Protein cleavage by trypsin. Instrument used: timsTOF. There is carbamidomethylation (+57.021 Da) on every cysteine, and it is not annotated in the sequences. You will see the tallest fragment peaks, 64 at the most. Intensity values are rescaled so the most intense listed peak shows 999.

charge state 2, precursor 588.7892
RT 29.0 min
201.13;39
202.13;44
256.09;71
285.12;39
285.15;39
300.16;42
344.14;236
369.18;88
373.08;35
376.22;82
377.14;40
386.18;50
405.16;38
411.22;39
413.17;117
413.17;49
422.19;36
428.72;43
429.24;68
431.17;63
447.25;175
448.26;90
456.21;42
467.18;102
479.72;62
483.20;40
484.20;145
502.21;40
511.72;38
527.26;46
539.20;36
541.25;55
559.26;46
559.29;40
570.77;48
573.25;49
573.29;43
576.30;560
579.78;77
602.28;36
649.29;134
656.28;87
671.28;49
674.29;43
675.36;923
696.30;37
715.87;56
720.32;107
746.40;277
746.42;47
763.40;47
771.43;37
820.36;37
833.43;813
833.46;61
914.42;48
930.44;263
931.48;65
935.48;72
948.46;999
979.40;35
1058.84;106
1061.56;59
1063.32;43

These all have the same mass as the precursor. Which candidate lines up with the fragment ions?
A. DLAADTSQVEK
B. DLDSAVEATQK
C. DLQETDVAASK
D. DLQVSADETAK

DLDSAVEATQK (B).

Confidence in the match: almost certain, 99%
Interpreted peaks: 948.46 [y9] | 675.36 [y6] | 833.43 [y8] | 576.30 [y5] | 746.40 [y7] | 930.44 [y9-H2O] | 344.14 [b3] | 447.25 [y4] | 484.20 [b5-H2O] | 413.17 [b4-H2O] | 376.22 [y3] | 579.78 [prec-H2O^2+] | 429.24 [y4-H2O] | 431.17 [b4] | 559.26 [y5-NH3] | 300.16 [internal-AVE] | 502.21 [b5] | 201.13 [a2]